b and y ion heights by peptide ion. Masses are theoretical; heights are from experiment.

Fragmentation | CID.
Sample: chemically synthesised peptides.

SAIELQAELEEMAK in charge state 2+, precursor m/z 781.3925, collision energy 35
(272.1605, 12) = b3
(349.1904, 14) = y3
(401.2031, 20) = b4
(425.2048, 1) = y7^2
(460.7233, 9) = y8^2
(478.2330, 42) = y4
(514.2871, 31) = b5
(524.7526, 2) = y9^2
(581.2946, 2) = y10^2
(607.2756, 43) = y5
(642.3457, 30) = b6
(645.8159, 10) = y11^2
(702.3580, 42) = y12^2
(713.3828, 31) = b7
(720.3597, 34) = y6
(737.8765, 4) = y13^2
(842.4254, 19) = b8
(849.4022, 57) = y7
(920.4393, 100) = y8
(955.5095, 27) = b9
(1048.4979, 88) = y9
(1084.5521, 37) = b10
(1161.5820, 45) = y10
(1213.5947, 20) = b11
(1290.6246, 34) = y11
(1344.6351, 14) = b12
(1403.7086, 2) = y12
(1415.6722, 24) = b13

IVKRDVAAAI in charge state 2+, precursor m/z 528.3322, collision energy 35
(203.1390, 8) = y2
(213.1598, 9) = b2
(274.1761, 2) = y3
(345.2133, 1) = y4
(356.2292, 2) = b6^2
(391.7478, 16) = b7^2
(422.2560, 17) = y8^2
(427.2664, 58) = b8^2
(444.2816, 2) = y5
(462.7849, 100) = b9^2
(471.7902, 35) = y9^2
(497.3558, 4) = b4
(612.3828, 10) = b5
(711.4512, 15) = b6
(715.4097, 6) = y7
(782.4883, 25) = b7
(843.5047, 14) = y8
(853.5254, 26) = b8
(924.5625, 11) = b9
(942.5731, 2) = y9

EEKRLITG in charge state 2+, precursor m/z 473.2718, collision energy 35
(177.0870, 50) = y2
(259.0925, 11) = b2
(272.1479, 2) = b4^2
(290.1711, 2) = y3
(328.6899, 1) = b5^2
(344.2292, 100) = y6^2
(385.2320, 12) = b6^2
(387.1874, 3) = b3
(403.2551, 3) = y4
(408.7505, 75) = y7^2
(435.7558, 16) = b7^2
(543.2885, 3) = b4
(559.3562, 17) = y5
(656.3726, 4) = b5
(687.4512, 29) = y6
(769.4567, 23) = b6
(816.4938, 2) = y7

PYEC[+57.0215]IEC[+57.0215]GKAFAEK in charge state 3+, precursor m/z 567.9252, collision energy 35
(261.1234, 9) = b2
(276.1554, 2) = y2
(347.1925, 4) = y3
(375.7109, 2) = y7^2
(390.1660, 7) = b3
(455.7262, 13) = y8^2
(494.2609, 5) = y4
(520.2475, 8) = y9^2
(550.1966, 29) = b4
(576.7896, 3) = y10^2
(604.7574, 4) = b10^2
(656.8049, 36) = y11^2
(663.2807, 6) = b5
(678.2916, 3) = b11^2
(693.3930, 5) = y6
(713.8101, 11) = b12^2
(721.3262, 100) = y12^2
(750.4145, 7) = y7
(778.3314, 7) = b13^2
(792.3232, 6) = b6
(802.8578, 69) = y13^2
(910.4451, 6) = y8
(952.3539, 2) = b7
(1039.4877, 4) = y9